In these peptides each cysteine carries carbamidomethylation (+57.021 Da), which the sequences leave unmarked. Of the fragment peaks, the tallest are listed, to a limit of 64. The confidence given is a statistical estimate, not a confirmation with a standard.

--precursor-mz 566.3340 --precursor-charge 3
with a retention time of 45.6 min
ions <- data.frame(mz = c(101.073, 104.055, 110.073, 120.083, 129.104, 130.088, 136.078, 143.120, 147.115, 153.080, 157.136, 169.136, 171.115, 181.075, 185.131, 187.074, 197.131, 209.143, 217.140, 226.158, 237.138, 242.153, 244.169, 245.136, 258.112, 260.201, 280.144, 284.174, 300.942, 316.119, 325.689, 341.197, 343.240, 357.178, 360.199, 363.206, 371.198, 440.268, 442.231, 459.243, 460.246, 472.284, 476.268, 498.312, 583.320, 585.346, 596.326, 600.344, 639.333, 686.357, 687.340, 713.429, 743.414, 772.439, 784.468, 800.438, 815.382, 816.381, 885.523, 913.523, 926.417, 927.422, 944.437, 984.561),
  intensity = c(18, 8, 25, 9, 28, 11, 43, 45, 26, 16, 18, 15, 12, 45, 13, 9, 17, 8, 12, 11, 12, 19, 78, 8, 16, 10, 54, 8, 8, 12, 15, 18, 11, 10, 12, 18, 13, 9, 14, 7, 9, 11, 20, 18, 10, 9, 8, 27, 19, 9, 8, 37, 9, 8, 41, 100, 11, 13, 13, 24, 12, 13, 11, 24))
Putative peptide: RIIDSTGGLALQEVPK
P(correct): 0.99
Error: +16.6 ppm; Share of listed intensity explained: 47%; Cleavages seen: 11 of 15; Residues the ladder does not order: R1-D4, T6-G7
Assigned peaks: 147.115 (y(1)), 244.169 (y(2)), 343.240 (y(3)), 472.284 (y(4)), 600.344 (y(5)), 713.429 (y(6)), 784.468 (y(7)), 498.312 (b(4)), 585.346 (b(5)), 743.414 (b(7)), 800.438 (b(8)), 913.523 (b(9)), 984.561 (b(10)), 129.104 (y(1)-18), 130.088 (y(1)-17), 226.158 (y(2)-18), 583.320 (y(5)-17), 363.206 (b(7)-18^2), 772.439 (a(8)), 885.523 (a(9)), 242.153 (int(GLA)), 371.198 (int(LQE)), 101.073 (immonium Q)

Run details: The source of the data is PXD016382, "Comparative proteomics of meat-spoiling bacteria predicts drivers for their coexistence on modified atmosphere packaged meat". The sample: material: bacterial cells; medium: meat simulation medium; time: exponential growth phase. Proteolytic enzyme: trypsin. Mass spectrometer Q Exactive HF-X, fragmentation HCD.